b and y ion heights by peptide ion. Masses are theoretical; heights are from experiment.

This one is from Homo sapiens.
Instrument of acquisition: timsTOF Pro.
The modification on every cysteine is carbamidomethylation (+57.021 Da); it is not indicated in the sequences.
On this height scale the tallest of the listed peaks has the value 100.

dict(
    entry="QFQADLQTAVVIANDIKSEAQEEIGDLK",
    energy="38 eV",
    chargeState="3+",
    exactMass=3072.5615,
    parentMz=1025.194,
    peaks=[(936.981, 100, "y17^2"), (730.386, 92, "y13^2"), (986.515, 92, "y18^2"), (1036.050, 90, "y19^2"), (466.240, 82, "y8^2"), (803.415, 82, "y7"), (1186.121, 80, "y22^2"), (1122.092, 79, "y21^2"), (932.447, 75, "b8"), (1072.055, 68, "b20^2"), (1218.585, 67, "y11"), (1036.537, 62, "b19^2"), (1321.669, 58, "b24^2"), (1335.695, 57, "y25^2"), (831.400, 54, "b7"), (260.197, 51, "y2"), (931.473, 49, "y8"), (404.193, 37, "b3"), (1201.621, 37, "b11"), (432.245, 32, "y4"), (844.921, 25, "y15^2"), (590.257, 17, "b5")]
)

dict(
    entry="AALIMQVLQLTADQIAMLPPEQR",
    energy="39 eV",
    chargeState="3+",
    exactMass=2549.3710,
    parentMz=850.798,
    peaks=[(626.326, 100, "y5"), (941.487, 78, "y8"), (256.166, 37, "b3"), (369.250, 35, "b4"), (840.501, 32, "b8"), (265.140, 26, "y4^2"), (727.417, 25, "b7"), (313.666, 24, "y5^2"), (870.450, 24, "y7"), (962.022, 22, "y17^2"), (912.488, 21, "y16^2"), (628.349, 17, "b6"), (1182.630, 16, "y10"), (739.410, 14, "y6"), (968.560, 13, "b9"), (1182.692, 13, "b11"), (500.290, 12, "b5"), (735.375, 12, "y13^2"), (1054.571, 11, "y9"), (1297.657, 9, "y11"), (529.273, 8, "y4")]
)

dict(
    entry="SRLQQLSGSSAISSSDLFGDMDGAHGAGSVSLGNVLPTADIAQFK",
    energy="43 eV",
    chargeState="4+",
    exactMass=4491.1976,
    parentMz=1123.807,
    peaks=[(294.181, 100, "y2"), (495.766, 94, "y9^2"), (614.836, 86, "b12^2"), (990.525, 82, "y9"), (1314.640, 81, "y27^2"), (893.473, 77, "y8"), (1315.696, 71, "b13"), (802.897, 68, "b16^2"), (558.294, 64, "b11^2"), (859.439, 64, "b17^2"), (721.388, 57, "y6"), (932.974, 51, "b18^2"), (961.484, 50, "b19^2"), (1410.646, 50, "b29^2"), (552.308, 50, "y10^2"), (726.426, 40, "b6"), (1103.609, 36, "y10"), (1018.998, 36, "b20^2"), (813.458, 32, "b7"), (658.352, 31, "b13^2")]
)

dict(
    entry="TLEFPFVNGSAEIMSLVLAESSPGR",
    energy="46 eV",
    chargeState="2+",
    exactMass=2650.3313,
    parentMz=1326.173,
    peaks=[(344.182, 100, "b3"), (632.300, 84, "y6"), (503.257, 71, "y5"), (329.193, 69, "y3"), (834.440, 58, "b7"), (416.225, 52, "y4"), (491.250, 52, "b4"), (948.483, 44, "b8"), (915.489, 27, "y9")]
)

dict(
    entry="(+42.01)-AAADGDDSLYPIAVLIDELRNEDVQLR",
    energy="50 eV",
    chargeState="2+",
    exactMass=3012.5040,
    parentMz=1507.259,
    peaks=[(515.330, 100, "y4"), (745.263, 99, "b8"), (630.357, 90, "y5"), (1271.670, 73, "y10"), (1021.411, 27, "b10")]
)

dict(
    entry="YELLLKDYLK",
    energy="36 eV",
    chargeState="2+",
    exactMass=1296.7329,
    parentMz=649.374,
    peaks=[(779.466, 100, "y6"), (423.260, 66, "y3"), (406.197, 59, "b3"), (519.281, 52, "b4"), (1038.551, 43, "b8"), (632.365, 36, "b5"), (892.550, 36, "y7"), (538.287, 34, "y4"), (293.113, 28, "b2"), (666.382, 26, "y5"), (1134.677, 15, "y9"), (1005.634, 13, "y8")]
)

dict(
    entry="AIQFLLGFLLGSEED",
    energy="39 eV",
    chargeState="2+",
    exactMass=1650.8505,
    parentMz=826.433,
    peaks=[(263.087, 100, "y2"), (313.187, 75, "b3"), (686.424, 66, "b6"), (649.268, 61, "y6"), (536.183, 60, "y5"), (743.445, 51, "b7"), (1079.526, 40, "y10")]
)

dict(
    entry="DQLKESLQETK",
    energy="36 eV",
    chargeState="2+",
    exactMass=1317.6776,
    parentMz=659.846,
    peaks=[(505.262, 100, "y4"), (705.378, 68, "y6"), (962.515, 68, "y8"), (701.346, 67, "b6"), (618.346, 63, "y5"), (1075.599, 62, "y9"), (614.314, 57, "b5"), (834.420, 56, "y7"), (942.489, 34, "b8"), (1071.532, 11, "b9")]
)

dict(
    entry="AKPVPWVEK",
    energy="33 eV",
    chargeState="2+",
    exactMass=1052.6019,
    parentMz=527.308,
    peaks=[(658.356, 100, "y5"), (375.224, 54, "y3"), (854.477, 50, "y7"), (679.393, 39, "b6"), (757.424, 32, "y6"), (561.303, 28, "y4"), (778.461, 4, "b7")]
)

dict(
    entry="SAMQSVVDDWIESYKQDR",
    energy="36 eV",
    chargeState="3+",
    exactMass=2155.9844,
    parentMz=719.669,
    peaks=[(934.430, 100, "b16^2"), (934.445, 95, "y15^2"), (925.437, 86, "y7"), (870.415, 77, "y14^2"), (870.401, 69, "b15^2"), (604.276, 67, "b6"), (777.365, 66, "y12^2"), (612.804, 63, "y9^2"), (670.318, 59, "y10^2"), (1038.521, 53, "y8"), (1454.655, 31, "y11"), (796.395, 27, "y6"), (1224.601, 19, "y9"), (546.299, 14, "y4"), (818.371, 6, "b8")]
)

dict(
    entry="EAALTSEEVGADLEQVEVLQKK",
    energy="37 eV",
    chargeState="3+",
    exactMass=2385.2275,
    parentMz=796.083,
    peaks=[(422.269, 100, "y7^2"), (728.904, 72, "y13^2"), (907.481, 69, "y16^2"), (516.350, 69, "y4"), (744.461, 66, "y6"), (702.330, 65, "b7"), (950.997, 65, "y17^2"), (1093.581, 65, "y20^2"), (1001.521, 62, "y18^2"), (272.124, 61, "b3"), (842.959, 55, "y15^2"), (843.530, 52, "y7"), (486.256, 50, "b5"), (1100.631, 49, "y9"), (1120.568, 47, "b21^2"), (971.588, 44, "y8"), (403.266, 41, "y3"), (385.208, 38, "b4"), (573.288, 38, "b6"), (1058.063, 33, "y19^2"), (1058.500, 32, "b11"), (615.419, 31, "y5"), (1555.869, 27, "y14"), (1173.527, 20, "b12"), (1456.801, 8, "y13"), (930.441, 6, "b9")]
)

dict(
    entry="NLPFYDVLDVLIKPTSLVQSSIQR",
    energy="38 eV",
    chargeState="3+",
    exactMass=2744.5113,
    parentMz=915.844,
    peaks=[(359.696, 100, "y6^2"), (817.453, 69, "y7"), (785.470, 63, "y14^2"), (835.004, 58, "y15^2"), (1056.107, 38, "y19^2"), (1137.639, 38, "y20^2"), (325.187, 35, "b3"), (1259.699, 33, "y22^2"), (718.384, 29, "y6"), (1343.764, 27, "y12")]
)

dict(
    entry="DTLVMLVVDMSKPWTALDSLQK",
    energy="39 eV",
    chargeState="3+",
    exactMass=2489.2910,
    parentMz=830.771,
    peaks=[(429.234, 100, "b4"), (810.409, 91, "y14^2"), (330.166, 88, "b3"), (673.359, 85, "b6"), (643.859, 77, "y11^2"), (966.019, 76, "y17^2"), (579.811, 73, "y10^2"), (1081.073, 70, "y19^2"), (859.943, 69, "y15^2"), (1061.563, 66, "y9"), (560.275, 59, "b5"), (1031.539, 56, "y18^2"), (703.398, 52, "y6"), (475.287, 51, "y4"), (875.483, 49, "y8"), (774.436, 48, "y7"), (1158.615, 47, "y10"), (909.477, 45, "y16^2"), (772.427, 43, "b7"), (590.314, 30, "y5"), (1373.742, 26, "y12"), (986.523, 24, "b9")]
)